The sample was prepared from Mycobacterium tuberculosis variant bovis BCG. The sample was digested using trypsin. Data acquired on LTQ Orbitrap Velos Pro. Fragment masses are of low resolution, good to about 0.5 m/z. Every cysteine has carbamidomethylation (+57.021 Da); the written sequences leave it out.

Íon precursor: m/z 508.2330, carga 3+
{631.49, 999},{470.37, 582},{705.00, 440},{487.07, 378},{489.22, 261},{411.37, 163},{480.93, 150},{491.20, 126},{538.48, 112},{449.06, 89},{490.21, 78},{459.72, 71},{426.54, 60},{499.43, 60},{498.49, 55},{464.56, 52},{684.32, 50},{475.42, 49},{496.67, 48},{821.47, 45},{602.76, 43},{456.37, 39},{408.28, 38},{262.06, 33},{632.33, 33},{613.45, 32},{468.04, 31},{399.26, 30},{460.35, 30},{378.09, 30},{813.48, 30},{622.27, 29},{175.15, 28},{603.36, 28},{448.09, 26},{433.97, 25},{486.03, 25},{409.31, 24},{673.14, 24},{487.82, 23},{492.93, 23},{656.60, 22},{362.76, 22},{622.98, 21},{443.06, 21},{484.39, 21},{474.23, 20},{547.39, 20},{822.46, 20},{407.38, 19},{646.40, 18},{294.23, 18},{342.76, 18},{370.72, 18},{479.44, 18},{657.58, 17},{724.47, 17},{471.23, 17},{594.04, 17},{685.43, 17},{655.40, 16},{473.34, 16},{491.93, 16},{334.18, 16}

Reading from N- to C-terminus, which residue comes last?
Residue: lysine (K).

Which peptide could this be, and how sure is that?
  GGM(+15.99)GEVYEAEHTVK - 99%

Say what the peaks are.
y4 at 484.39, y5 at 613.45, y6 at 684.32, y7 at 813.48, y9^2 at 538.48, y10^2 at 602.76, y11^2 at 631.49, y12^2 at 705.00, y12^3 at 470.37, b3 at 262.06, b5 at 448.09, b8-H2O^2 at 411.37, y8^2 or y13^3 at 489.22, y6 M+1 at 685.43

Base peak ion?
Peak m/z 631.49 -> y11^2: the last 11 residues (GEVYEAEHTVK), charge 2+.

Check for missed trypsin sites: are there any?
There are none.